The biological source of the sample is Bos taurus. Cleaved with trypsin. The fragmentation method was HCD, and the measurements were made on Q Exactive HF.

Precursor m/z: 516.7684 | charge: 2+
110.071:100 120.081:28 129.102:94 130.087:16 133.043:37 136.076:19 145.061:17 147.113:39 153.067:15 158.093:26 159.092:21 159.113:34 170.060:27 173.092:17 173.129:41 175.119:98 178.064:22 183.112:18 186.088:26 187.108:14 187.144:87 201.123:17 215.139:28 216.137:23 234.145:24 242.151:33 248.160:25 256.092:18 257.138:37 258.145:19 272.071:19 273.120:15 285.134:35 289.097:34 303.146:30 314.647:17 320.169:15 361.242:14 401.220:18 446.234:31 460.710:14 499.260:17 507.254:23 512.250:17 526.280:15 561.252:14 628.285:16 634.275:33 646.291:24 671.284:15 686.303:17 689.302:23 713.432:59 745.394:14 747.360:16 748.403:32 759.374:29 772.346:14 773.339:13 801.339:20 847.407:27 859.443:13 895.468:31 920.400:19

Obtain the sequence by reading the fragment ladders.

Precursor m/z 516.7684, charge 2+, neutral mass 1031.522 Da.

We read the y series from the C-terminus, starting from water plus a proton (19.018):
y1 147.113: +128.095 = K
y2 234.145: +87.032 = S
y4 507.254: +273.109 = tentatively C(+57.02) + L/I, or S + W, order unknown
y6 748.403: +241.149 = tentatively L/I + Q, order unknown
y7 895.468: +147.065 = F
From: last y ion; to: whole peptide (MH+); difference: 137.06 = H

Take a proton (1.007) as the start and read the b series from the N-terminus:
b2 285.134: +284.127 = tentatively F + H, order unknown
b4 526.280: +241.146 = tentatively L/I + Q, order unknown
b5 686.303: +160.023 = C(+57.02)
MH+ less water exceeds the last b ion by 328.22, corresponding to a gap (residues unknown)

Across the two ladders, b 686.303 to the complement of y 234.145: 113.09 = L/I

Result: HF{241.146}C[+57.0215]LSK, incomplete where a mass is shown. L stands for leucine or isoleucine, which have the same mass.

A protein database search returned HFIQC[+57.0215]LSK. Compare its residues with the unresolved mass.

241.146: IQ, 241.143 by calculation
Peptide mass: 1031.522 Da (calculated).

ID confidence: 99%
Peak assignments:
- 110.071: imm H
- 129.102: y1-18
- 147.113: y1
- 257.138: a2
- 133.043: imm C(cam)
- 285.134: b2
- 748.403: y6
- 895.468: y7
- 120.081: imm F
- 234.145: y2
- 216.137: y2-18
- 507.254: y4
- 686.303: b5
- 130.087: y1-17
- 526.280: b4